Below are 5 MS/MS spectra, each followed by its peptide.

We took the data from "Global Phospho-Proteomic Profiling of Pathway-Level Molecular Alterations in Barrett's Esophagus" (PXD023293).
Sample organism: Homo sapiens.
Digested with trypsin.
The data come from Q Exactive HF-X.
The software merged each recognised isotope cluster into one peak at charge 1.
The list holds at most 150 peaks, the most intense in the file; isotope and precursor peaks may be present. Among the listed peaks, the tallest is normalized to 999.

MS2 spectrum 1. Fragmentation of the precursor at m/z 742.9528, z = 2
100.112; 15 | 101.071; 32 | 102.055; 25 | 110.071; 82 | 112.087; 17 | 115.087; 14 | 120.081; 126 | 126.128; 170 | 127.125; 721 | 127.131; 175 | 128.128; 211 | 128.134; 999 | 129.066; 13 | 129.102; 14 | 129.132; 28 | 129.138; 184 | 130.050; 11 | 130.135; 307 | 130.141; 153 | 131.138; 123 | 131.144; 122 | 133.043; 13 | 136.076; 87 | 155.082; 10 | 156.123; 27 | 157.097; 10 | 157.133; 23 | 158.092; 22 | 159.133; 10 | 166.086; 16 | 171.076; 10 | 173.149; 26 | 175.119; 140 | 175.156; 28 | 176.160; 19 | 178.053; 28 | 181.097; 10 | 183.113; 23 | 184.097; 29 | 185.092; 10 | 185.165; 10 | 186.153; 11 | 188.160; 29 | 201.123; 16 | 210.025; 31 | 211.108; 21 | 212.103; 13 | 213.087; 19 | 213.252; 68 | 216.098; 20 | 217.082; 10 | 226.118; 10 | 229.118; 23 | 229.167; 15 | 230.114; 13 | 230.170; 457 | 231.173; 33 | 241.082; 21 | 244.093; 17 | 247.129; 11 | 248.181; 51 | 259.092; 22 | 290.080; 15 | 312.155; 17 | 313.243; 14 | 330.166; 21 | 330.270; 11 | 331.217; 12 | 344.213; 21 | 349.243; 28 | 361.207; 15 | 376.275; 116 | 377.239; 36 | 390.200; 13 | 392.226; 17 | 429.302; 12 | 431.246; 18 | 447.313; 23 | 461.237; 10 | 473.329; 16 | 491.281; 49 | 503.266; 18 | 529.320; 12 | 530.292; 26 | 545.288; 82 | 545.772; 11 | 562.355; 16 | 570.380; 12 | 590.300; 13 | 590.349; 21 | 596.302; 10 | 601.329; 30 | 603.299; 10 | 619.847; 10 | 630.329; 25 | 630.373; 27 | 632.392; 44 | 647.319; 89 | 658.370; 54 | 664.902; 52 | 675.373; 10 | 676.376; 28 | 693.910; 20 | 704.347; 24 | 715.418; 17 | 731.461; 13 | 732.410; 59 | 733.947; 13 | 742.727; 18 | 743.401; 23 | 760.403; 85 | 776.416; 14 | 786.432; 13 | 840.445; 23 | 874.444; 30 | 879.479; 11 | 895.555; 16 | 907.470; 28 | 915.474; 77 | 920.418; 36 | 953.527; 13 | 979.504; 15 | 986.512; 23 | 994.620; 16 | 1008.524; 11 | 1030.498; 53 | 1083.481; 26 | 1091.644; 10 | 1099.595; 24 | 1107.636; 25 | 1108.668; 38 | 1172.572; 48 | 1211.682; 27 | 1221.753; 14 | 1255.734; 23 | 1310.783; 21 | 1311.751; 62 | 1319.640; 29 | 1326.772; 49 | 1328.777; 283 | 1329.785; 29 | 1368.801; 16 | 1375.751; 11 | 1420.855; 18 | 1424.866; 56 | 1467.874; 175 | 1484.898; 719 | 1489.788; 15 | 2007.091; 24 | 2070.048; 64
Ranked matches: {"[TMT6plex]-FNVSYLK[TMT6plex]R": "very likely, 90%"}
Molecular formula: C64[13C]8H115N15[15N]2O16; From protein: Galectin-10 (CLC, Q05315); Taxon: Homo sapiens; Stretches of unproven order: S4-Y5
What each peak is: 175.119 [y1], 895.555 [y5], 994.620 [y6], 1108.668 [y7], 377.239 [b1], 491.281 [b2], 590.349 [b3], 840.445 [b5], 953.527 [b6], 1310.783 [b7], 158.092 [y1-NH3], 1091.644 [y7-NH3], 349.243 [a1], 562.355 [a3], 733.947 [precursor-H2O²⁺], 1484.898 [precursor], 112.087 [Imm-R-NH3], 120.081 [Imm-F], 136.076 [Imm-Y], 230.170 [intact tag], 126.128 [reporter], 127.125 [reporter], 127.131 [reporter], 128.128 [reporter], 128.134 [reporter], 129.132 [reporter], 129.138 [reporter], 130.135 [reporter], 130.141 [reporter], 131.138 [reporter], 131.144 [reporter], 231.173 [intact tag+i]

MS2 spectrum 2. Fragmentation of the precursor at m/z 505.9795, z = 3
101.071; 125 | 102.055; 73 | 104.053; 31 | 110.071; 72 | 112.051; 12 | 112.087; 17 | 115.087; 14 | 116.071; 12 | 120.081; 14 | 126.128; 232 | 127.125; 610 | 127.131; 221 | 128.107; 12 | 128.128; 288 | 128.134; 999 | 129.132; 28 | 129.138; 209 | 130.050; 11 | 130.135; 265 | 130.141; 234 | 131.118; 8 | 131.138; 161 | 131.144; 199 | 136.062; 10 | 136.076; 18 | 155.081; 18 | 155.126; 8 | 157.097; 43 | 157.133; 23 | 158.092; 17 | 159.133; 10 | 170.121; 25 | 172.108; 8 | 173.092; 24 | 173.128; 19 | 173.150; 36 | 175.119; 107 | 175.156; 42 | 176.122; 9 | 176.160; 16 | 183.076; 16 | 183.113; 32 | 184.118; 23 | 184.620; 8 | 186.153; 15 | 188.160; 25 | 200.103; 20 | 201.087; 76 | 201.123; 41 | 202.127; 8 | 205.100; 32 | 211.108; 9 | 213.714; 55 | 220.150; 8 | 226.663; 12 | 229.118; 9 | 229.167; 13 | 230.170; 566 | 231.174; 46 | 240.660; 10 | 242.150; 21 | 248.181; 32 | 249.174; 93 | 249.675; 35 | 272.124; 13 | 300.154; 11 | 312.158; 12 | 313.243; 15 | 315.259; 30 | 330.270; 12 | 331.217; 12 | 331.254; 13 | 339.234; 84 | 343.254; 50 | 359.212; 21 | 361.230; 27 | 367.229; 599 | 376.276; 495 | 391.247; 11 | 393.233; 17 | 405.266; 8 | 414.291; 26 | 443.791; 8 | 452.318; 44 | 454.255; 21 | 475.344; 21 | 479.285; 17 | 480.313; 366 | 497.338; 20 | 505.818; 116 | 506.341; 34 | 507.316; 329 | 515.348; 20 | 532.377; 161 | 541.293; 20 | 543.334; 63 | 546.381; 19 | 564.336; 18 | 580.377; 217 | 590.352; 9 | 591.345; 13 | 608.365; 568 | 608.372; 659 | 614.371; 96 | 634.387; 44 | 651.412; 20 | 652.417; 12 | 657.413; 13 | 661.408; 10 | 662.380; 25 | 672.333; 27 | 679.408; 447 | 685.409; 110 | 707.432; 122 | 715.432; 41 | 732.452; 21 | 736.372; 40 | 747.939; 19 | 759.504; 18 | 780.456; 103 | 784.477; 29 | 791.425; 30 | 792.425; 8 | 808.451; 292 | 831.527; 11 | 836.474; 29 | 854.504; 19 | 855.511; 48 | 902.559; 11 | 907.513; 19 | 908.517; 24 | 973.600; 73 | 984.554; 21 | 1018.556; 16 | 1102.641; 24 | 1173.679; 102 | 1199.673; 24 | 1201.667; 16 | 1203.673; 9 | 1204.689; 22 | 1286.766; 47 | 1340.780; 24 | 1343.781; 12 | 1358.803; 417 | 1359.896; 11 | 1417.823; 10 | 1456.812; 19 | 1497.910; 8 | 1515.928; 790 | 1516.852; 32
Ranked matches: {"[TMT6plex]-LAEAAVAEK[TMT6plex]R": "very likely, 90%"}
Molecular formula: C61[13C]8H120N16[15N]2O19; From protein: Integrator complex subunit 1 (INTS1, Q8N201); Taxon: Homo sapiens; Stretches of unproven order: none
What each peak is: 175.119 [y1], 532.377 [y2], 331.217 [y3²⁺], 732.452 [y4], 831.527 [y5], 902.559 [y6], 973.600 [y7], 1102.641 [y8], 1173.679 [y9], 343.254 [b1], 414.291 [b2], 543.334 [b3], 614.371 [b4], 685.409 [b5], 784.477 [b6], 855.511 [b7], 984.554 [b8], 158.092 [y1-NH3], 715.432 [y4-NH3], 315.259 [a1], 657.413 [a5], 1515.928 [precursor], 102.055 [Imm-E], 112.087 [Imm-R-NH3], 230.170 [intact tag], 126.128 [reporter], 127.125 [reporter], 127.131 [reporter], 128.128 [reporter], 128.134 [reporter], 129.132 [reporter], 129.138 [reporter], 130.135 [reporter], 130.141 [reporter], 131.138 [reporter], 131.144 [reporter], 176.122 [y1+i], 231.174 [intact tag+i]

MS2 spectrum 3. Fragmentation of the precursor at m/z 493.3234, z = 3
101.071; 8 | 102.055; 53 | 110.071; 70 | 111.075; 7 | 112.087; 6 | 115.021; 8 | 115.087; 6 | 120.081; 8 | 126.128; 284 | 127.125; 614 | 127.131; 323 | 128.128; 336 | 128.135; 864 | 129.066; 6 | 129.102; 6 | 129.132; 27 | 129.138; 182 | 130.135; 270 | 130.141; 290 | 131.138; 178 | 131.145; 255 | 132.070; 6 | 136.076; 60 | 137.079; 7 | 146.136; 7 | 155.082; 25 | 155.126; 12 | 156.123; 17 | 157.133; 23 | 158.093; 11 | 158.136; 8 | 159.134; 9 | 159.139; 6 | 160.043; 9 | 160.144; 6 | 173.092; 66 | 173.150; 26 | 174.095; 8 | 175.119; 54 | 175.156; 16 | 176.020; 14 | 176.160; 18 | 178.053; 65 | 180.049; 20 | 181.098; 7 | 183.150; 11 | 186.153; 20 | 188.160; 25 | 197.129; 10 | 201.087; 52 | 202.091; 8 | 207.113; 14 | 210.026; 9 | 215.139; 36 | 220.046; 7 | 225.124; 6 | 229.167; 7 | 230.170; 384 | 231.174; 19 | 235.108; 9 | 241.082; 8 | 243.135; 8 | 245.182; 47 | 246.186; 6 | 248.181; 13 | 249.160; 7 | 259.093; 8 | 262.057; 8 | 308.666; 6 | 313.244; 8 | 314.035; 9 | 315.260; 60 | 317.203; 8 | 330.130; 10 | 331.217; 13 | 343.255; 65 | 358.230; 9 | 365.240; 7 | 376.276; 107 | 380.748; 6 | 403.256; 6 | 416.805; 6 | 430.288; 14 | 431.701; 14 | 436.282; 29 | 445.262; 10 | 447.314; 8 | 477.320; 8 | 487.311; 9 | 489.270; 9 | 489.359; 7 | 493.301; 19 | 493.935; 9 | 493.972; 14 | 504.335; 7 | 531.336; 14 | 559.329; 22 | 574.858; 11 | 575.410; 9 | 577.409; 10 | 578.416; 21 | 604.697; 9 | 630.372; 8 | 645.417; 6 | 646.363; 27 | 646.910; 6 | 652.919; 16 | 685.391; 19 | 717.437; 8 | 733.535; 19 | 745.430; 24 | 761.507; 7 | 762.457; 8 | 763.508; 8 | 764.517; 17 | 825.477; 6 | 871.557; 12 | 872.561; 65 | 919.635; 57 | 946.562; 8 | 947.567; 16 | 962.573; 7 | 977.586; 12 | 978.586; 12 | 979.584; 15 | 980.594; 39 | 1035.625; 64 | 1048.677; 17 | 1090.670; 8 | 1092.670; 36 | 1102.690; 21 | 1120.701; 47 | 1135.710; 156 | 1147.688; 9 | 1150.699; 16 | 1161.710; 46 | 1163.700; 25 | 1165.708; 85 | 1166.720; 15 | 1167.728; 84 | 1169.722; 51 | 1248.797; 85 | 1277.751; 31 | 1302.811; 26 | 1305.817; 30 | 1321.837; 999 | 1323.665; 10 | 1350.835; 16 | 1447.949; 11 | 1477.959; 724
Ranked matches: {"[TMT6plex]-ISESVK[TMT6plex]K[TMT6plex]": "very likely, 90%"}
Molecular formula: C58[13C]12H123N12[15N]3O18; From protein: Centromere/kinetochore protein zw10 homolog (ZW10, O43264); Taxon: Homo sapiens; Stretches of unproven order: none
What each peak is: 376.276 [y1], 733.535 [y2], 416.805 [y3²⁺], 919.635 [y4], 1048.677 [y5], 1135.710 [y6], 343.255 [b1], 430.288 [b2], 559.329 [b3], 646.363 [b4], 745.430 [b5], 1102.690 [b6], 315.260 [a1], 531.336 [a3], 717.437 [a5], 1477.959 [precursor], 102.055 [Imm-E], 230.170 [intact tag], 126.128 [reporter], 127.125 [reporter], 127.131 [reporter], 128.128 [reporter], 128.135 [reporter], 129.132 [reporter], 129.138 [reporter], 130.135 [reporter], 130.141 [reporter], 131.138 [reporter], 131.145 [reporter], 231.174 [intact tag+i]

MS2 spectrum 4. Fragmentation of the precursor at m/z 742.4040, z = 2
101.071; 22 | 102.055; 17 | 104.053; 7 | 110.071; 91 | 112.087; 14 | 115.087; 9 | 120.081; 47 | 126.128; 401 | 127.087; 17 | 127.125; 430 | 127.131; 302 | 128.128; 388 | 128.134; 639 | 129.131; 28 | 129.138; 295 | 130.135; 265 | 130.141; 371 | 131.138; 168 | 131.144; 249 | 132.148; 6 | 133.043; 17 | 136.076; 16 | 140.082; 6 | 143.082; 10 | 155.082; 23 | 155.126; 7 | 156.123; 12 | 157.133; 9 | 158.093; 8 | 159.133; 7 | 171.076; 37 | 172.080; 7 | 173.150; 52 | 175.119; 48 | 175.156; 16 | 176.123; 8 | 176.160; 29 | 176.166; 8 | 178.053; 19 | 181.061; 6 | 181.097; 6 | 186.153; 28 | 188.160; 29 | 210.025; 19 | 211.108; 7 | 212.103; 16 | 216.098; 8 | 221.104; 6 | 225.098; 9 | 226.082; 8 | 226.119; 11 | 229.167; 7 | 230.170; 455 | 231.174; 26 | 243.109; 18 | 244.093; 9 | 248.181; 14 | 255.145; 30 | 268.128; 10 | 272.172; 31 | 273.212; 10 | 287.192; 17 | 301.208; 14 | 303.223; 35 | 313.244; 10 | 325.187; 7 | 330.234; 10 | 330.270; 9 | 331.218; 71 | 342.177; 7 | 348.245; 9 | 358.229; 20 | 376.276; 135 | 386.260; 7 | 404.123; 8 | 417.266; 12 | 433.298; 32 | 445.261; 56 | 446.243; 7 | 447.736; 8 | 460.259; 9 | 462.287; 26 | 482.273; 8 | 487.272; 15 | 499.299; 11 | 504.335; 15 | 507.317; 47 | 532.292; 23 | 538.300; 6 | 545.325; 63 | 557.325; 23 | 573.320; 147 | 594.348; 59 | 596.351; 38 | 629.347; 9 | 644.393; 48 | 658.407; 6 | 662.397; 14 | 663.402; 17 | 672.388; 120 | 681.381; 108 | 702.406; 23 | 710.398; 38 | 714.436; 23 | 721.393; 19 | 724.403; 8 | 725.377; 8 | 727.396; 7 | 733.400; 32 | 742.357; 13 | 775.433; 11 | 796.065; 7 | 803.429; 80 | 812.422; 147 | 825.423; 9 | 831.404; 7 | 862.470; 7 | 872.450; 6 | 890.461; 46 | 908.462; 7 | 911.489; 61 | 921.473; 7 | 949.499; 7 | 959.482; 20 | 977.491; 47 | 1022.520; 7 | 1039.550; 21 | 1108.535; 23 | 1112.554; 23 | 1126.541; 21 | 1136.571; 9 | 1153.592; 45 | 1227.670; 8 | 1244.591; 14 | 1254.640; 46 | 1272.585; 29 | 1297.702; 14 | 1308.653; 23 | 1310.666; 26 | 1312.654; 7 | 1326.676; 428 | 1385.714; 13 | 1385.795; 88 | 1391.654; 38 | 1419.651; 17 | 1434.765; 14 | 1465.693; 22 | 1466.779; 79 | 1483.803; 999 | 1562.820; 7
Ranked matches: {"[TMT6plex]-TNQVMSSMK[TMT6plex]": "near certain, 99%"}
Molecular formula: C56[13C]8H112N14[15N]2O19S2; From protein: RUN and FYVE domain-containing protein 1 (RUFY1, Q96T51); Taxon: Homo sapiens; Stretches of unproven order: none
What each peak is: 376.276 [y1], 507.317 [y2], 594.348 [y3], 681.381 [y4], 812.422 [y5], 911.489 [y6], 1039.550 [y7], 1153.592 [y8], 331.218 [b1], 445.261 [b2], 573.320 [b3], 672.388 [b4], 803.429 [b5], 890.461 [b6], 977.491 [b7], 1108.535 [b8], 447.736 [y6-NH3²⁺], 1022.520 [y7-NH3], 1136.571 [y8-NH3], 872.450 [b6-H2O], 959.482 [b7-H2O], 303.223 [a1], 417.266 [a2], 545.325 [a3], 644.393 [a4], 775.433 [a5], 862.470 [a6], 949.499 [a7], 733.400 [precursor-H2O²⁺], 1483.803 [precursor], 342.177 [NQV internal], 101.071 [Imm-Q], 104.053 [Imm-M], 230.170 [intact tag], 126.128 [reporter], 127.125 [reporter], 127.131 [reporter], 128.128 [reporter], 128.134 [reporter], 129.131 [reporter], 129.138 [reporter], 130.135 [reporter], 130.141 [reporter], 131.138 [reporter], 131.144 [reporter], 132.148 [reporter+i], 231.174 [intact tag+i]

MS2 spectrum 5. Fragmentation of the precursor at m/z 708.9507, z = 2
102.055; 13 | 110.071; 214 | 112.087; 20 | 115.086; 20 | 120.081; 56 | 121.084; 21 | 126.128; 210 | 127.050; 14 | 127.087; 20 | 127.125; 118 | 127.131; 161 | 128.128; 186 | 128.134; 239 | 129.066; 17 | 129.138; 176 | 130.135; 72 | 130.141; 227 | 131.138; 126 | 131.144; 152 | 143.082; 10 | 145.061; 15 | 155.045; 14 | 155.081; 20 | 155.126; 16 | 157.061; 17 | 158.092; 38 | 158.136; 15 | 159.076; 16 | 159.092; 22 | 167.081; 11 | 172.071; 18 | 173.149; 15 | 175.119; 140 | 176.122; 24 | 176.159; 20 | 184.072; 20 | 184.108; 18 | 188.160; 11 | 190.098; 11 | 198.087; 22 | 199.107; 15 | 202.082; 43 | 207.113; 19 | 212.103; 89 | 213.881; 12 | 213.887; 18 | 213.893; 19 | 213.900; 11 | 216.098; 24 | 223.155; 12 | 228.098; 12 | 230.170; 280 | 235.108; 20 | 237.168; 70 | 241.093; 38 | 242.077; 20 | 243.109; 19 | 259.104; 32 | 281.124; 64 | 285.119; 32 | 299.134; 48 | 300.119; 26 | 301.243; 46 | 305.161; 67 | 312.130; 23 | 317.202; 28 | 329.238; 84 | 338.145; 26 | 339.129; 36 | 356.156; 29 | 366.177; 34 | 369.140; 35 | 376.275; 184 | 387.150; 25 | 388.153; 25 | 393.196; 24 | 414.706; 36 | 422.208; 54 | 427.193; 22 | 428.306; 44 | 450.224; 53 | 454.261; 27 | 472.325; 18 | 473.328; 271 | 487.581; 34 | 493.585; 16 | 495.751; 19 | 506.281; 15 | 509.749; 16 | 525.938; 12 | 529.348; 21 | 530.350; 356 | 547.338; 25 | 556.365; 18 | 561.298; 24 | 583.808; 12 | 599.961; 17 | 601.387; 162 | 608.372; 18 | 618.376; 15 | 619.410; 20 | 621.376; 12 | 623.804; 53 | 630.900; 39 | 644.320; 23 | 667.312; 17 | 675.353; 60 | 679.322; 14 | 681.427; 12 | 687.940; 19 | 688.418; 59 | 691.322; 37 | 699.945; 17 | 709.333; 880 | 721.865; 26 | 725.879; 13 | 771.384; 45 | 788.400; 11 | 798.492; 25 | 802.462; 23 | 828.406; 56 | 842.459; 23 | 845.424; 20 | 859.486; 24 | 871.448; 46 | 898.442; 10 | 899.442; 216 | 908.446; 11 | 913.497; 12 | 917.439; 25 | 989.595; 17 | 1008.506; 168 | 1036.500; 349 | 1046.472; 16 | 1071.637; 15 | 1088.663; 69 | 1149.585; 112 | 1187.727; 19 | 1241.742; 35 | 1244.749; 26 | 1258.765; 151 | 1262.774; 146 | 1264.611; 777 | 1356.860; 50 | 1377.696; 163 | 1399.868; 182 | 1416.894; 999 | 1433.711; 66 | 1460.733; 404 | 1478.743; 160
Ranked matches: {"[TMT6plex]-VVQLESK[TMT6plex]R": "very likely, 90%"}
Molecular formula: C57[13C]8H115N15[15N]2O17; From protein: Envoplakin (EVPL, Q92817); Taxon: Homo sapiens; Stretches of unproven order: L4-E5, S6-K7
What each peak is: 175.119 [y1], 619.410 [y3], 989.595 [y6], 1088.663 [y7], 329.238 [b1], 428.306 [b2], 556.365 [b3], 798.492 [b5], 158.092 [y1-NH3], 1071.637 [y7-NH3], 301.243 [a1], 699.945 [precursor-H2O²⁺], 1416.894 [precursor], 102.055 [Imm-E], 112.087 [Imm-R-NH3], 230.170 [intact tag], 126.128 [reporter], 127.125 [reporter], 127.131 [reporter], 128.128 [reporter], 128.134 [reporter], 129.138 [reporter], 130.135 [reporter], 130.141 [reporter], 131.138 [reporter], 131.144 [reporter], 176.122 [y1+i]